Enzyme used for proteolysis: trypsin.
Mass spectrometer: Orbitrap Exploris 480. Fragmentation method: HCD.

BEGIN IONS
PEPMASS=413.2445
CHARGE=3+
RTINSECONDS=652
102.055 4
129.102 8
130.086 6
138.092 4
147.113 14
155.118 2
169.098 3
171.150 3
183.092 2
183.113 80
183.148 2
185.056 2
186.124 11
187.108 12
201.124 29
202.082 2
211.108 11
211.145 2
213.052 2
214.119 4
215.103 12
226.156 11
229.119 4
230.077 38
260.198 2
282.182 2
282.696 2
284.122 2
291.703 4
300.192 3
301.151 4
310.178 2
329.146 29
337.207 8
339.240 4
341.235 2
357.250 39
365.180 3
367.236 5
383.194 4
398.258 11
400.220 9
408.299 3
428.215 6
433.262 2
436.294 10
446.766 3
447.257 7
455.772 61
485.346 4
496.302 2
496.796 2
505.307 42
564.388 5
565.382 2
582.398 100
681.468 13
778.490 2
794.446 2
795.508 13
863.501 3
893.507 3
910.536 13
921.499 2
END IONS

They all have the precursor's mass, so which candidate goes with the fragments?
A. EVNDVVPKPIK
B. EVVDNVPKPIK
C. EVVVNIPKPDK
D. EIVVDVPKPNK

Best fit: B

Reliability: 99%
Peak labels: 147.113 y1 | 260.198 y2 | 357.250 y3 | 485.346 y4 | 582.398 y5 | 291.703 y5²⁺ | 681.468 y6 | 341.235 y6²⁺ | 795.508 y7 | 398.258 y7²⁺ | 910.536 y8 | 455.772 y8²⁺ | 505.307 y9²⁺ | 337.207 y9³⁺ | 229.119 b2 | 129.102 y1-H2O | 130.086 y1-NH3 | 339.240 y3-H2O | 778.490 y7-NH3 | 893.507 y8-NH3 | 446.766 y8-H2O²⁺ | 447.257 y8-NH3²⁺ | 496.302 y9-H2O²⁺ | 496.796 y9-NH3²⁺ | 211.108 b2-H2O | 310.178 b3-H2O | 102.055 a1 | 201.124 a2 | 300.192 a3 | 183.148 int PI-CO | 186.124 int NV-CO | 187.108 int VD-CO | 202.082 int DN-CO | 211.145 int PI | 214.119 int NV | 215.103 int VD | 226.156 int PK | 230.077 int DN | 329.146 int VDN | 428.215 int VVDN | 436.294 int PKPI